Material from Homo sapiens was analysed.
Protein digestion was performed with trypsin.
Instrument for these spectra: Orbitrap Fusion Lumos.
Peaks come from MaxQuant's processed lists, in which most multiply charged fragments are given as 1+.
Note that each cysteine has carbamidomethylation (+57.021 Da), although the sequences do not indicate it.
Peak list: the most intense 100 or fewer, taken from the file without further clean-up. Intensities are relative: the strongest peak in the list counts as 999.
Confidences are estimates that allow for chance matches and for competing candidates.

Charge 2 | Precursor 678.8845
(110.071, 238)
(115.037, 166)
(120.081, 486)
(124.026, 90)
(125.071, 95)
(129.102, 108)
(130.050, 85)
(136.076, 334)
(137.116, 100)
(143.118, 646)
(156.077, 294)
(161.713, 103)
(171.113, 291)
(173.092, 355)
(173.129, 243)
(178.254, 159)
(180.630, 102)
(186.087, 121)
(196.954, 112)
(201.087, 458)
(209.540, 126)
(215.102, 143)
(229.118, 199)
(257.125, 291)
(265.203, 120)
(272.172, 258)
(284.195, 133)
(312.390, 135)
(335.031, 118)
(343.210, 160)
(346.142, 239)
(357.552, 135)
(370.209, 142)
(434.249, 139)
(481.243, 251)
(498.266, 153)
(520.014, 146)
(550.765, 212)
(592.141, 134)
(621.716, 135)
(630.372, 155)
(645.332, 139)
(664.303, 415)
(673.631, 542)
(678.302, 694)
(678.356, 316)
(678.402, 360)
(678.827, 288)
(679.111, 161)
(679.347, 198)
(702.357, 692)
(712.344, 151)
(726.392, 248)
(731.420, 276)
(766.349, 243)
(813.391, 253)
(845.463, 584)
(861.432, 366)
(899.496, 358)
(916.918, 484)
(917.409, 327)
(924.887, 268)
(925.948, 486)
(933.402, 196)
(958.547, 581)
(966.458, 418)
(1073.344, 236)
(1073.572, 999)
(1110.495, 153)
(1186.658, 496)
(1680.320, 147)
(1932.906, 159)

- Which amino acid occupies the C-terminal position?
  Lysine [K].

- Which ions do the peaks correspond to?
    630.37 y5
  731.42 y6 +T
  845.46 y7 +N
  958.55 y8 +L
  1073.57 y9 +D
  1186.66 y10 +L
  171.11 b2 +GI
  284.20 b3 +L
  137.12 y1-H2O
  143.12 a2
  136.08 imm Y

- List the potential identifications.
  1. GILDLNTYNVVK(+8) 99%

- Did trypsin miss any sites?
  Zero.

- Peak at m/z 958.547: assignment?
  The ion observed at m/z 958.547 is y8. It represents the last 8 residues (LNTYNVVK), charge 1+.